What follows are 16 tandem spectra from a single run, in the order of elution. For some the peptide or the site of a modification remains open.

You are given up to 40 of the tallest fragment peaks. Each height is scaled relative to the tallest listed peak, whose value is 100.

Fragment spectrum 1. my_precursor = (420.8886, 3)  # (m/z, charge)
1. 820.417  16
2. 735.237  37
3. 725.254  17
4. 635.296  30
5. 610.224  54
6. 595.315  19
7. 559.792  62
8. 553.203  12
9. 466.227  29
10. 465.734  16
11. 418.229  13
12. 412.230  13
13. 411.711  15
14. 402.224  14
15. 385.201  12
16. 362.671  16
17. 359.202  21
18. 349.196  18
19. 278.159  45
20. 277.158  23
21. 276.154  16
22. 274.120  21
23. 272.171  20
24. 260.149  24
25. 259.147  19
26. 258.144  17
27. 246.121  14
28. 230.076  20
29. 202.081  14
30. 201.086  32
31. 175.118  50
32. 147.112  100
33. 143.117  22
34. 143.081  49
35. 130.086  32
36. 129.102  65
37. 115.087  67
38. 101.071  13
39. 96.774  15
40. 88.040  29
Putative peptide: AAGIQK[Carbamidomethyl]GSGESAK
P(correct): 35%
Assigned peaks: 101.07 -> imm. Q | 115.09 -> a2 | 129.10 -> y1-18 | 130.09 -> y1-17 | 143.08 -> b2 | 147.11 -> y1 | 202.08 -> int GSG | 465.73 -> y9-18^2 | 466.23 -> y9-17^2 | 559.79 -> y11^2 | 595.32 -> y12^2 | 635.30 -> y7 | 820.42 -> y8

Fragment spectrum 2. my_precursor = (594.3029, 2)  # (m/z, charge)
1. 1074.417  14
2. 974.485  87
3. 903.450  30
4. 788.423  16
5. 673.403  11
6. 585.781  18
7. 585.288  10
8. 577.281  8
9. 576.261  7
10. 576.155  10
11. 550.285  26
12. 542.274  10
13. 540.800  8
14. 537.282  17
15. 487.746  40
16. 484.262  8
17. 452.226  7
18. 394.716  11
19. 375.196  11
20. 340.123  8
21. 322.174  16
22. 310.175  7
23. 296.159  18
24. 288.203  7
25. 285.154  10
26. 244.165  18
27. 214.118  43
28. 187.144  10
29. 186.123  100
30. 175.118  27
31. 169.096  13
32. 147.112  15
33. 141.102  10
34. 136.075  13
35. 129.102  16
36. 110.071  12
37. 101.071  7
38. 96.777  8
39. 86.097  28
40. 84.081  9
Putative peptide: NVADDK[Carbamidomethyl]LAER
P(correct): 70%
Assigned peaks: 86.10 -> imm. L/I | 175.12 -> y1 | 186.12 -> a2 | 214.12 -> b2 | 285.15 -> b3 | 375.20 -> y3 | 394.72 -> y6^2 | 452.23 -> y7^2 | 487.75 -> y8^2 | 537.28 -> y9^2 | 673.40 -> y5 | 788.42 -> y6 | 903.45 -> y7 | 974.49 -> y8

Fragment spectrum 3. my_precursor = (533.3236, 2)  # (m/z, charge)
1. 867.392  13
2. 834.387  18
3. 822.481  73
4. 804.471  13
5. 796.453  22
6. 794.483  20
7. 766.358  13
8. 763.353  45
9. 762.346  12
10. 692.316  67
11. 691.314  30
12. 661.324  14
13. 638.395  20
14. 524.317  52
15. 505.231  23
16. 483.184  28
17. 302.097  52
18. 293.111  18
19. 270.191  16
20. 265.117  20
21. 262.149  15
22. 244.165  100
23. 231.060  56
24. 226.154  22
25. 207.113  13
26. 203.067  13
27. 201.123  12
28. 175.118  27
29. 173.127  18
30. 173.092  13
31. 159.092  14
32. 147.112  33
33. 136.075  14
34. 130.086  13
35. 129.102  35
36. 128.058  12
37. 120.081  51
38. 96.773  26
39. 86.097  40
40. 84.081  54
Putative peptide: RIPLTGPSPK
P(correct): 80%
Assigned peaks: 84.08 -> imm. K-17 | 86.10 -> imm. L/I | 129.10 -> y1-18 | 130.09 -> y1-17 | 147.11 -> y1 | 226.15 -> y2-18 | 244.17 -> y2 | 270.19 -> b2 | 524.32 -> precursor-18^2 | 638.40 -> b6 | 794.48 -> a8 | 796.45 -> y8 | 804.47 -> b8-18 | 822.48 -> b8

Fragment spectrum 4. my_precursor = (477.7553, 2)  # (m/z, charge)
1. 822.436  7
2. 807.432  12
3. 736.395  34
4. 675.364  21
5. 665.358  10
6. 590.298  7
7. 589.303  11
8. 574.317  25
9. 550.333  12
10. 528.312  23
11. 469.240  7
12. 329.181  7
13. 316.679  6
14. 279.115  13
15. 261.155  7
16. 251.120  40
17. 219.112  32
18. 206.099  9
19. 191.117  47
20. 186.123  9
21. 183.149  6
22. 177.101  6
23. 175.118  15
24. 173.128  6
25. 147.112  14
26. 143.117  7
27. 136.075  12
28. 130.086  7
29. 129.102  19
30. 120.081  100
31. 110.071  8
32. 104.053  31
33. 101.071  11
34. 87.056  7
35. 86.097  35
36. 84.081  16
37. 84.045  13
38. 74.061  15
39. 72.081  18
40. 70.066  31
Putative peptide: FAADFK[Carbamidomethyl]AK
P(correct): 70%
Assigned peaks: 84.08 -> imm. K-17 | 120.08 -> imm. F | 129.10 -> y1-18 | 130.09 -> y1-17 | 147.11 -> y1 | 191.12 -> a2 | 219.11 -> b2 | 469.24 -> precursor-17^2 | 550.33 -> y4 | 665.36 -> y5 | 736.40 -> y6 | 807.43 -> y7

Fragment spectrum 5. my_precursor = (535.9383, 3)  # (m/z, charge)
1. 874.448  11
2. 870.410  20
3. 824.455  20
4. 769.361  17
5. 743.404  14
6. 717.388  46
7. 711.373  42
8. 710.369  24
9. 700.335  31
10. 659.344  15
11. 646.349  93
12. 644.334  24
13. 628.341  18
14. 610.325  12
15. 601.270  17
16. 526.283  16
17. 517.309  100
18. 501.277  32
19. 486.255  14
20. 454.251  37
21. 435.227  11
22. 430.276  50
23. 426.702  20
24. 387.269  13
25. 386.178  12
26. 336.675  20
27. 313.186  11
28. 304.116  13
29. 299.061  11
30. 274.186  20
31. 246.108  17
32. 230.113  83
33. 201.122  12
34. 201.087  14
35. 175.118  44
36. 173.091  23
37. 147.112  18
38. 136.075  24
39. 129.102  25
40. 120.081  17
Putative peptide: TFHTGGVSTAESGVVR isolated at M+1
P(correct): 99%
Monoisotopic mass: 1603.7954 Da
Matched intensity: 49%
Cleavages seen: 9 of 15
Assigned peaks: 120.08 -> imm. F | 173.09 -> int TA | 175.12 -> y1 | 201.09 -> int AE | 274.19 -> y2 | 386.18 -> b3 | 430.28 -> y4 | 517.31 -> y5 | 601.27 -> b6 | 628.34 -> y6-18 | 646.35 -> y6 | 700.34 -> b7 | 717.39 -> y7 | 769.36 -> b8-18 | 870.41 -> b9-18

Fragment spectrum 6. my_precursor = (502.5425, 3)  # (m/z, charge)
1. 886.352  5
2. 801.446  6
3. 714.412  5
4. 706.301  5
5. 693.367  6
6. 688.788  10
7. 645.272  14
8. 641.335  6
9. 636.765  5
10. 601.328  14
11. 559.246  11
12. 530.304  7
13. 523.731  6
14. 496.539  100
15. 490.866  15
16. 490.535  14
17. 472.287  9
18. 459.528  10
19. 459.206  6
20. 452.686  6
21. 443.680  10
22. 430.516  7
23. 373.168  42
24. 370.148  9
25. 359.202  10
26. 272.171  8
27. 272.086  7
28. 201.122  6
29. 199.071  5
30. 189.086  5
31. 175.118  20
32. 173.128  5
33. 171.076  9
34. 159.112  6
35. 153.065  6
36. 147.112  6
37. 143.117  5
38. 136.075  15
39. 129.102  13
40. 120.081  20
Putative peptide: ESGDAESVYQQVR with a calcium ion in place of two protons (+37.947 Da) (unlocalised)
P(correct): 90%
Assigned peaks: 136.08 -> imm. Y | 175.12 -> y1 | 189.09 -> a2 | 199.07 -> b2-18 | 430.52 -> y11^3 | 459.53 -> y12^3 | 496.54 -> precursor-18^3 | 523.73 -> y8^2 | 530.30 -> y4 | 559.25 -> y9^2 | 636.77 -> y11-17^2 | 645.27 -> y11^2 | 688.79 -> y12^2 | 693.37 -> y5

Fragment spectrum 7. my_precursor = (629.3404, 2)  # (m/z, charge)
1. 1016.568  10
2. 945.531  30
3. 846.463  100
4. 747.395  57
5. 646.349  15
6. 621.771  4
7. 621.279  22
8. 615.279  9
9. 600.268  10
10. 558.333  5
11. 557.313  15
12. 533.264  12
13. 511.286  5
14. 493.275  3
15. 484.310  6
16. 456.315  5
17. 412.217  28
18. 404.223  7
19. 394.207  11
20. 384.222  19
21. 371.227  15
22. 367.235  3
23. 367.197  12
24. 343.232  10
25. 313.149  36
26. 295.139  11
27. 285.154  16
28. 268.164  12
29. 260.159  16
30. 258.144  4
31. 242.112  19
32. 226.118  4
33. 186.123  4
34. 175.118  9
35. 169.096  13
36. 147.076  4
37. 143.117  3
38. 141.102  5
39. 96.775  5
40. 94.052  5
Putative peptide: SGPAVVTLE[Carbamidomethyl]TAR
P(correct): 30%
Assigned peaks: 141.10 -> int PA-28 | 169.10 -> int PA | 175.12 -> y1 | 226.12 -> int GPA | 242.11 -> b3 | 268.16 -> int PAV | 285.15 -> a4 | 295.14 -> b4-18 | 313.15 -> b4 | 367.24 -> int PAVV | 371.23 -> int AVVT | 384.22 -> a5 | 394.21 -> b5-18 | 412.22 -> b5 | 493.28 -> b6-18 | 511.29 -> b6 | 533.26 -> y4 | 557.31 -> y10^2 | 646.35 -> y5 | 747.40 -> y6 | 846.46 -> y7 | 945.53 -> y8 | 1016.57 -> y9

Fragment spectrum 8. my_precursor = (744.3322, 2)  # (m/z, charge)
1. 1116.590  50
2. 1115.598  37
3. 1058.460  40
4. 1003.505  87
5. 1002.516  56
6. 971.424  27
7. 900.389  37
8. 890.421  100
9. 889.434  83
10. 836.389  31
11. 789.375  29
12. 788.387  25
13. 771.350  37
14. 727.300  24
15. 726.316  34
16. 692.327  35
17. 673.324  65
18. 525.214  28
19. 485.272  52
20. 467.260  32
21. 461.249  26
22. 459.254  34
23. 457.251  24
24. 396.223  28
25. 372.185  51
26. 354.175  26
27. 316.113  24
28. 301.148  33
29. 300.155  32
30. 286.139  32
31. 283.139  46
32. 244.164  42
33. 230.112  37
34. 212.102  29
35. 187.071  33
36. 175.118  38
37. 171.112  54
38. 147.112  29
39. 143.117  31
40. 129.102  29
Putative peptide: IGEESAEFVM[Oxidation]AC[Carbamidomethyl]K isolated at M+1
P(correct): 99%
Monoisotopic mass: 1485.6480 Da
Matched intensity: 24%
Cleavages seen: 8 of 12
Assigned peaks: 129.10 -> y1-18 | 143.12 -> a2 | 147.11 -> y1 | 171.11 -> b2 | 300.16 -> b3 | 525.21 -> y4 | 771.35 -> y6 | 836.39 -> y7-64 | 900.39 -> y7 | 971.42 -> y8 | 1058.46 -> y9

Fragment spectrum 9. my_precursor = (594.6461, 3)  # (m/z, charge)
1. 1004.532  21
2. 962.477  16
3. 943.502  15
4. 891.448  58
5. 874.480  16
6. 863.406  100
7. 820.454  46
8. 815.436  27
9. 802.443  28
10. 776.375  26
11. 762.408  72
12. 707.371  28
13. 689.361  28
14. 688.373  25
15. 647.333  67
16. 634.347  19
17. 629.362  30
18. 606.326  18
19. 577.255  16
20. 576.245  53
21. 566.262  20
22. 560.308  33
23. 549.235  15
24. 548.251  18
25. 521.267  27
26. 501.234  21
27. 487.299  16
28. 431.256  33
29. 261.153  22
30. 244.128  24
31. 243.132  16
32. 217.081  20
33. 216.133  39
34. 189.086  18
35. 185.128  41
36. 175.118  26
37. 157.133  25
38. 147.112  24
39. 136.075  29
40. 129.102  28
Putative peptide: [Carbamidomethyl]-ASYKVTLVSESEGLNK
P(correct): 35%
Alternatives: ASYK[Carbamidomethyl]VTLVSESEGLNK - 30%
Assigned peaks (best match): 129.10 -> y1-18 | 136.08 -> imm. Y | 147.11 -> y1 | 189.09 -> int SE-28 | 216.13 -> y4^2 | 217.08 -> int SE | 244.13 -> y2-17 | 261.15 -> y2 | 431.26 -> y4 | 560.31 -> y5 | 606.33 -> b5 | 647.33 -> y6 | 689.36 -> b6-18 | 707.37 -> b6 | 776.38 -> y7 | 802.44 -> b7-18 | 820.45 -> b7 | 863.41 -> y8 | 962.48 -> y9

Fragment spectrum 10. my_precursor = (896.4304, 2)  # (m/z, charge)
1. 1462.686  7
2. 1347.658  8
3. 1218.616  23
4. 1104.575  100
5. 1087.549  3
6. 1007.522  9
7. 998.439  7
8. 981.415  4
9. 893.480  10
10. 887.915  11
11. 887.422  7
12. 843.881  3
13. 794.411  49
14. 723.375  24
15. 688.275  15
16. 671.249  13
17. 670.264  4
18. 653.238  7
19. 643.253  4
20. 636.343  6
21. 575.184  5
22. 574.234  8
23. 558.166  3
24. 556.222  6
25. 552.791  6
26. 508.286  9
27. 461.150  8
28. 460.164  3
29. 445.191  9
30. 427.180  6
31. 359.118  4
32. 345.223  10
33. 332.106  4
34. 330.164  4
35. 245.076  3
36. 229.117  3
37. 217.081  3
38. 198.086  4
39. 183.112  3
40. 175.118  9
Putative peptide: LN[Deamidated]TDENPNVASQYGIR
P(correct): 98%
Monoisotopic mass: 1790.8435 Da
Matched intensity: 93%
Cleavages seen: 13 of 15
Assigned peaks: 175.12 -> y1 | 217.08 -> int N[Deamidated]T | 229.12 -> b2 | 245.08 -> int DE | 330.16 -> b3 | 332.11 -> int N[Deamidated]TD | 345.22 -> y3 | 359.12 -> int DEN | 427.18 -> b4-18 | 445.19 -> b4 | 460.16 -> int TDEN | 461.15 -> int N[Deamidated]TDE | 508.29 -> y4 | 552.79 -> y10^2 | 556.22 -> b5-18 | 574.23 -> b5 | 636.34 -> y5 | 670.26 -> b6-18 | 671.25 -> b6-17 | 688.28 -> b6 | 723.38 -> y6 | 794.41 -> y7 | 887.42 -> precursor-18^2 | 887.92 -> precursor-17^2 | 893.48 -> y8 | 981.42 -> b9-17 | 998.44 -> b9 | 1007.52 -> y9 | 1087.55 -> y10-17 | 1104.58 -> y10 | 1218.62 -> y11 | 1347.66 -> y12 | 1462.69 -> y13

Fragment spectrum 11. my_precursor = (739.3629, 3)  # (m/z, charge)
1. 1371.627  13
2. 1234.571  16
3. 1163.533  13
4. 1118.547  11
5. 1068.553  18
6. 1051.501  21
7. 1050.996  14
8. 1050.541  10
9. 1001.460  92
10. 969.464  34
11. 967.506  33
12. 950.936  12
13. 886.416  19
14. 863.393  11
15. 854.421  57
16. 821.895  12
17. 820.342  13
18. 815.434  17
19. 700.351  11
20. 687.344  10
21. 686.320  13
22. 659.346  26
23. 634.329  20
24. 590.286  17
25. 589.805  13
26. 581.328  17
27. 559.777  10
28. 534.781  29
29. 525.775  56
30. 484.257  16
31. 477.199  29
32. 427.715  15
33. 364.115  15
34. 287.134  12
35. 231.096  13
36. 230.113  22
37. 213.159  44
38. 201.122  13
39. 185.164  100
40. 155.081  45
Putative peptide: IVTEEASLHASNVM[Oxidation]FYSTAK isolated at M+2
P(correct): 90%
Monoisotopic mass: 2213.0674 Da
Matched intensity: 50%
Cleavages seen: 9 of 19
Assigned peaks: 185.16 -> a2 | 201.12 -> y2-17 | 213.16 -> b2 | 686.32 -> y12^2 | 821.90 -> y15^2 | 854.42 -> y16-64^2 | 863.39 -> y7 | 886.42 -> y16^2 | 950.94 -> y17^2 | 969.46 -> y18-64^2 | 1001.46 -> y18^2 | 1051.00 -> y19^2 | 1051.50 -> y19^2 iso1 | 1163.53 -> y10 | 1234.57 -> y11 | 1371.63 -> y12

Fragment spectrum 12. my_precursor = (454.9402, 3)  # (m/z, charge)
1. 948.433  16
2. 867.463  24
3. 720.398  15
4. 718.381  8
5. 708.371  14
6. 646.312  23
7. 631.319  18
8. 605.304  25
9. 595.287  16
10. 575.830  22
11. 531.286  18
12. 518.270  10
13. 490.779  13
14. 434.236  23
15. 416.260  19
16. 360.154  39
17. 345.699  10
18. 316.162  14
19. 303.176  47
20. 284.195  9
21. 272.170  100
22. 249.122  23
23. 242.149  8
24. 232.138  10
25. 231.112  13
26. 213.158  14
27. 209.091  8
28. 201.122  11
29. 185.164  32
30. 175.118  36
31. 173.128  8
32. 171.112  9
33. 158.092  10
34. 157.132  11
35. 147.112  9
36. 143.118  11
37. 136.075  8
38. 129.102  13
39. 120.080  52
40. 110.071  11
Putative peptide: VLGLIFTK[Carbamidomethyl]ASTR
P(correct): 70%
Assigned peaks: 120.08 -> imm. F | 158.09 -> y1-17 | 175.12 -> y1 | 185.16 -> a2 | 213.16 -> b2 | 284.20 -> int LGL | 434.24 -> y4 | 490.78 -> y8^2 | 575.83 -> y10^2 | 720.40 -> y6 | 867.46 -> y7

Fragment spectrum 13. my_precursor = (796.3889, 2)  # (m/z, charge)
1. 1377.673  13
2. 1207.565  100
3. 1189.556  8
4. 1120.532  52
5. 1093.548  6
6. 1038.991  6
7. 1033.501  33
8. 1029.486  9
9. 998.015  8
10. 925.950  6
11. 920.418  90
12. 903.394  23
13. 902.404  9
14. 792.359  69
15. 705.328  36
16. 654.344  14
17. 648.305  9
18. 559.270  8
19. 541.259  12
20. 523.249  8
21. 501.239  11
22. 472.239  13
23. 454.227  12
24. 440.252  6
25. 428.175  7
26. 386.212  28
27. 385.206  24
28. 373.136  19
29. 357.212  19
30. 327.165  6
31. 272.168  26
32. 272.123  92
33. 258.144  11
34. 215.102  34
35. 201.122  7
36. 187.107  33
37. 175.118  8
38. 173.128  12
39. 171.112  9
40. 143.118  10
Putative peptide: E[Methyl]AGLSSIQSGFDNPR
P(correct): 85%
Monoisotopic mass: 1590.7638 Da
Matched intensity: 90%
Cleavages seen: 13 of 14
Assigned peaks: 143.12 -> int GL-28 | 171.11 -> int GL | 173.13 -> int LS-28 | 175.12 -> y1 | 187.11 -> a2 | 201.12 -> int LS | 215.10 -> b2 | 258.14 -> int GLS | 272.12 -> b3 | 272.17 -> y2 | 357.21 -> a4 | 385.21 -> b4 | 386.21 -> y3 | 454.23 -> b5-18 | 472.24 -> b5 | 501.24 -> y4 | 541.26 -> b6-18 | 559.27 -> b6 | 648.31 -> y5 | 654.34 -> b7-18 | 705.33 -> y6 | 792.36 -> y7 | 902.40 -> y8-18 | 903.39 -> y8-17 | 920.42 -> y8 | 1033.50 -> y9 | 1120.53 -> y10 | 1207.57 -> y11 | 1377.67 -> y13

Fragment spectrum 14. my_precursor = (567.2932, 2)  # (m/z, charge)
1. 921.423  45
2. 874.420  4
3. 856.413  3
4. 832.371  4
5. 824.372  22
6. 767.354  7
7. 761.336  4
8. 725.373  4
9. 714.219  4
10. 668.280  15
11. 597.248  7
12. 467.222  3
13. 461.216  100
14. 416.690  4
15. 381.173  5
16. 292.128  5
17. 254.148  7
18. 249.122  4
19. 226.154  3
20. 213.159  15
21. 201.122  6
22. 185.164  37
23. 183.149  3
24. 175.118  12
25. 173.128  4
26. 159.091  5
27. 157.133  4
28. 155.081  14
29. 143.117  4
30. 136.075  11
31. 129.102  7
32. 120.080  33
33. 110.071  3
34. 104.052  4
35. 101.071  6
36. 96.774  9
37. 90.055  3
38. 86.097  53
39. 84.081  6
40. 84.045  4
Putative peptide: VLPGVAALDDAA and a sodium ion in place of a proton (+21.982 Da), position not fixed by the fragments
P(correct): 90%
Assigned peaks: 86.10 -> imm. L/I | 90.06 -> y1 | 155.08 -> int PG | 185.16 -> a2 | 213.16 -> b2 | 254.15 -> int PGV | 597.25 -> y6 | 668.28 -> y7 | 767.35 -> y8 | 824.37 -> y9 | 921.42 -> y10

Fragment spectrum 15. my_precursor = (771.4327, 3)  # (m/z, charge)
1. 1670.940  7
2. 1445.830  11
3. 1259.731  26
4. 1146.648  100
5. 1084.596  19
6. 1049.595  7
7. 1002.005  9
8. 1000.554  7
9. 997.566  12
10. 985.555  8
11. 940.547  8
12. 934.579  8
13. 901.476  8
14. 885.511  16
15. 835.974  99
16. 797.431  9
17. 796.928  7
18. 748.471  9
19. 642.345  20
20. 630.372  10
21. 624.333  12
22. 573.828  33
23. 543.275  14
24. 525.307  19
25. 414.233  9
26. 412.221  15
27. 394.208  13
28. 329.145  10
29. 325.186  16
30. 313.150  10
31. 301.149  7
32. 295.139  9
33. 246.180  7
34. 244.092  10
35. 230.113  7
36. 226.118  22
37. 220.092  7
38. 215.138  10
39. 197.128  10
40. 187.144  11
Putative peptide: LTQAEVPQSVLPDSVFK[Carbamidomethyl]AVVK
P(correct): 70%
Assigned peaks: 187.14 -> a2 | 197.13 -> b2-18 | 215.14 -> b2 | 226.12 -> int PQ | 230.11 -> int TQ | 246.18 -> y2 | 295.14 -> int PQS-18 | 301.15 -> int TQA | 313.15 -> int PQS | 325.19 -> b3-18 | 329.15 -> int QAE | 412.22 -> int VPQS | 414.23 -> b4 | 525.31 -> y9^2 | 543.28 -> b5 | 573.83 -> y10^2 | 624.33 -> b6-18 | 630.37 -> y11^2 | 642.35 -> b6 | 748.47 -> y6 | 835.97 -> y15^2 | 885.51 -> y16^2 | 985.56 -> y18^2 | 1049.60 -> y9 | 1146.65 -> y10 | 1259.73 -> y11 | 1445.83 -> y13 | 1670.94 -> y15

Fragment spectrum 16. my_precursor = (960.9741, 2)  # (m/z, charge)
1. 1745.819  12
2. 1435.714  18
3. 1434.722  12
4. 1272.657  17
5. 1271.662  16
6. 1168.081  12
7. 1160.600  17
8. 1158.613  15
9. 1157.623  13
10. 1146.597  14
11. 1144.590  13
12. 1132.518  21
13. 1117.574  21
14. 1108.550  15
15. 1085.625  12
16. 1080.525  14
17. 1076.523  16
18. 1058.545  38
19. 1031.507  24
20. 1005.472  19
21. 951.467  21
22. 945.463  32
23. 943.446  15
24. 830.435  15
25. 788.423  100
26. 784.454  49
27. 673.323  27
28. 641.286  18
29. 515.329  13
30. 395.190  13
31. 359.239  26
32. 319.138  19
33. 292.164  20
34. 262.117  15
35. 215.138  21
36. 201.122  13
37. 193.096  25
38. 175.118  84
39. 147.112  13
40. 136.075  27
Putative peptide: EIATAYN[Deamidated]VLDDAEGVALR
P(correct): 50%
Alternatives: EIATAYNVLDDAEGVALR isolated at M+1 - 20%
Assigned peaks (best match): 136.08 -> imm. Y | 175.12 -> y1 | 215.14 -> a2 | 359.24 -> y3 | 515.33 -> y5 | 830.44 -> y8 | 945.46 -> y9 | 1058.55 -> y10 | 1157.62 -> y11 | 1435.71 -> y13

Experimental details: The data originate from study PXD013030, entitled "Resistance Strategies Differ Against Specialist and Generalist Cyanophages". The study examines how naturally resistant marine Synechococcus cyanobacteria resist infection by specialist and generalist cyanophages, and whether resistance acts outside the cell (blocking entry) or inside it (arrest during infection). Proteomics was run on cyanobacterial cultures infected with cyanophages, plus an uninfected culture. The sample: organism: Synechococcus; treatment: cyanophage infection. Protein digestion was performed with trypsin. MS/MS on Q Exactive, fragmentation by HCD.